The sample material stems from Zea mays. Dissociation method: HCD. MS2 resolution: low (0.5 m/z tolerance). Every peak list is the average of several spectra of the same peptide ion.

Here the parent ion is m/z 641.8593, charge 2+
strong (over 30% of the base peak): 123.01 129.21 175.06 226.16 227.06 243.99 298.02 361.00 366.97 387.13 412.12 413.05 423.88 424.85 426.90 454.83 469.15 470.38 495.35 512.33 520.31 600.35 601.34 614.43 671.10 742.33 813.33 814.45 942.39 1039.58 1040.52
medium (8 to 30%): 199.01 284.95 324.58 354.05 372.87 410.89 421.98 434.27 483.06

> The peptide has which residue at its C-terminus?
Arginine, i.e. R.

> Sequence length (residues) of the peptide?
It contains 13 residues.

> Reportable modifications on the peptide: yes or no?
No, none.

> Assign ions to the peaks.
175.06 = y(1) +R | 387.13 = y(3) +VL | 600.35 = y(6) +GGV | 671.10 = y(7) +A | 742.33 = y(8) +A | 813.33 = y(9) +A | 942.39 = y(10) +E | 1039.58 = y(11) +P | 520.31 = y(11)++ | 243.99 = b(2) +KD | 227.06 = b(2)-NH3 | 814.45 = y(9) isotope | 1040.52 = y(11) isotope

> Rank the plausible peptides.
KDPEAAAGGVVLR (very strong)